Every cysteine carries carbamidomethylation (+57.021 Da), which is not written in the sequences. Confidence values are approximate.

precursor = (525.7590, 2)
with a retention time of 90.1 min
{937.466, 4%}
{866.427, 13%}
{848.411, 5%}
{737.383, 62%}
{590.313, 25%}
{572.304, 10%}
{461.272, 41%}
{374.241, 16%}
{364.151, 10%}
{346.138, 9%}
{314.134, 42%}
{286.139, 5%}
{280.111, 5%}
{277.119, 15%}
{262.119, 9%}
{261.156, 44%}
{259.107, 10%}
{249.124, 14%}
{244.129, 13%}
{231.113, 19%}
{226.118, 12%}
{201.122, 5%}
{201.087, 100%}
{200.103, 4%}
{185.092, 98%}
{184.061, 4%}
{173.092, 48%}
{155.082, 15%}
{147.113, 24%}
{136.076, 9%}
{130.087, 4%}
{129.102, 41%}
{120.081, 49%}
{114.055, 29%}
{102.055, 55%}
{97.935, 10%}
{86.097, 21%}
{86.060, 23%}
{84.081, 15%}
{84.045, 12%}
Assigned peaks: y(1) +K 147.113, y(2) +N 261.156, y(3) +L 374.241, y(4) +S 461.272, y(5) +E 590.313, y(6) +F 737.383, y(7) +E 866.427, y(8) +A 937.466, b(1) +[+42.0106]-A 114.055, b(2) +A 185.092, b(3) +E 314.134, y(1)-H2O 129.102, y(1)-NH3 130.087, y(2)-NH3 244.129, y(5)-H2O 572.304, y(7)-H2O 848.411, a(1) 86.060, a(3) 286.139, internal AE-CO 173.092, internal AE 201.087, internal SL 201.122, internal EF-CO 249.124, internal EF-H2O 259.107, internal EF 277.119, internal FES-H2O 346.138, internal FES 364.151, imm. E-H2O 84.045, imm. K-NH3 84.081, imm. L/I 86.097, imm. E 102.055, imm. F 120.081
Sequence: [+42.0106]-AAEFESLNK
Reliability: 99%
Modifications: acetylation on the N-terminus
Calculated mass: 1049.5029 Da
Error: +0.5 ppm
Share of listed intensity explained: 91%
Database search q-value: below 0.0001
From protein: Beta-ureidopropionase (NEMVEDRAFT_v1g211696, A7SG03)
Organism: Nematostella vectensis
Precursor neutral mass: 1049.503 Da
Order not shown by the fragments: none

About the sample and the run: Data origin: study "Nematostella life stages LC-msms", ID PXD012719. The sample was sourced from Nematostella vectensis. Peptides were produced with trypsin as the protease. Fragment spectra were generated by HCD and measured on Q Exactive.